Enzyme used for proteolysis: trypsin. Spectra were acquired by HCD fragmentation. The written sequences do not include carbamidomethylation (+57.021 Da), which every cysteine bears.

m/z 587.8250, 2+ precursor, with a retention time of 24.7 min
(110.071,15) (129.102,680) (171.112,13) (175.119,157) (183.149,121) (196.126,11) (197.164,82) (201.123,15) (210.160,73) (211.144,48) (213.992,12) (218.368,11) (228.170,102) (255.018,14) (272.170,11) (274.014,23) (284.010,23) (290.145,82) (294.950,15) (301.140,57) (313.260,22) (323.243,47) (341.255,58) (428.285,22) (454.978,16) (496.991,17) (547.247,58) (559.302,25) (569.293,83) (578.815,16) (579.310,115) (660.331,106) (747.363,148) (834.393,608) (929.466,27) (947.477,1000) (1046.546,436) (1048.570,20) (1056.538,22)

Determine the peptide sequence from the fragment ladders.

In neutral form, the 2+ precursor at m/z 587.8250 has a mass of 1173.635 Da.

The y series goes from the C-terminus, and its starting value is water plus a proton (19.018):
y1 175.119: +156.101 = R
y2 290.145: +115.026 = D
y4 547.247: +257.102 = a gap that may be A + W, or C(+57.02) + P, or E + Q (this step gives no order)
y5 660.331: +113.084 = L/I
y6 747.363: +87.032 = S
y7 834.393: +87.030 = S
y8 947.477: +113.084 = L/I
y9 1046.546: +99.069 = V
Taking the last y ion from MH+ leaves 128.10 = K

b series, N-terminal end first, starting from the mass of a proton (1.007):
b2 228.170: +227.163 = a gap that may be K + V (this step gives no order)
b3 341.255: +113.085 = L/I
b4 428.285: +87.030 = S

Combined: KVLSSL[257.102 Da]DR. These steps give only the mass of each gap. L stands for leucine or isoleucine, which have the same mass.

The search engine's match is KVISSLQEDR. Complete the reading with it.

Gap 257.102 -> QE (257.101)
Peptide mass: 1173.635 Da (calculated).

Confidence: very high, 99%
Ion assignments:
y8	947.477
y7	834.393
y9	1046.546
y1	175.119
y6	747.363
parent-NH3++	579.310
y5	660.331
b2	228.170
y2	290.145
b2-H2O	210.160
y4	547.247
b3	341.255
b2-NH3	211.144
b3-H2O	323.243
y8-H2O	929.466
b4	428.285
a3	313.260
parent-H2O++	578.815
internal IS	201.123